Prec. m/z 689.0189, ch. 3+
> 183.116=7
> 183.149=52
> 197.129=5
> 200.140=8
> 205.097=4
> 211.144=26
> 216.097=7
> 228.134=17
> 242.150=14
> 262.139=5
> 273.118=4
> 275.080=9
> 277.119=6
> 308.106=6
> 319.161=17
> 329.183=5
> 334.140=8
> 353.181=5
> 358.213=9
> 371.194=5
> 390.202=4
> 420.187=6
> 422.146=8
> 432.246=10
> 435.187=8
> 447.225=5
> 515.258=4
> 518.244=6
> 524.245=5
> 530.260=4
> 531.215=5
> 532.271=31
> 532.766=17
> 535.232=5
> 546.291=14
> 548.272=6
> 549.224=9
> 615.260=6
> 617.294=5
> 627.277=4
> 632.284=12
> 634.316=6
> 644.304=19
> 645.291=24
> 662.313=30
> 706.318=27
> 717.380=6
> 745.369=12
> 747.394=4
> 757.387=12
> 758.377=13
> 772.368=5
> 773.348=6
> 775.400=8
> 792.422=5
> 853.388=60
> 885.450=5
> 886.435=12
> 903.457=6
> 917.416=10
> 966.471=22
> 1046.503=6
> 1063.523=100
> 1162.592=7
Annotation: y9+ (1063.523) | y7+ (853.388) | int(PL-CO) (183.149) | y9++ (532.271) | b6+ (662.313) | y6+ (706.318) | int(PL) (211.144) | b6-NH3+ (645.291) | y8+ (966.471) | b6-H2O+ (644.304) | y3+ (319.161) | b2+ (228.134) | y5+ (546.291) | int(LQ) (242.150) | b7-NH3+ (758.377) | int(PLFC[+57.0215]N) (632.284) | int(PLFC[+57.0215]NI) (745.369) | b7-H2O+ (757.387) | b8-NH3+ (886.435) | y4+ (432.246) | int(C[+57.0215]N) (275.080) | int(PLF) (358.213) | b7+ (775.400) | int(TGFE) (435.187) | a2+ (200.140) | int(GFE) (334.140) | int(FC[+57.0215]N) (422.146) | y10+ (1162.592) | int(NT) (216.097) | b8+ (903.457) | int(PLFC[+57.0215]) (518.244) | int(FE) (277.119) | int(FC[+57.0215]) (308.106) | y9-NH3+ (1046.503) | int(NTGF) (420.187) | a6+ (634.316) | int(ELQ) (371.194) | b8-H2O+ (885.450) | int(VP) (197.129) | y2+ (262.139) | int(ELQ-H2O) (353.181) | int(LFC[+57.0215]N) (535.232) | int(GFEL) (447.225) | b3+ (329.183) | int(NTG) (273.118) | b5-H2O+ (515.258) | int(GF) (205.097) | int(FEL) (390.202)
Proposed sequence: INTGFELQVPLFC[+57.0215]NIGDK (very high)
Matched intensity: 87%; Bond coverage: 13 of 17; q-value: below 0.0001; Protein match: Elongation factor P (efp, Q1LKN7); Residues the ladder does not order: I1-N2, G4-E6, D17-K18

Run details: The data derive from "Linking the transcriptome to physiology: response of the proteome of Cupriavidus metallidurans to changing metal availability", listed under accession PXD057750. The biological material was derived from Cupriavidus metallidurans CH34. Experimental condition: medium: Tris-buffered mineral salt medium with sodium gluconate. Digested with trypsin. Instrument used: Orbitrap Exploris 480. Fragmentation used: HCD.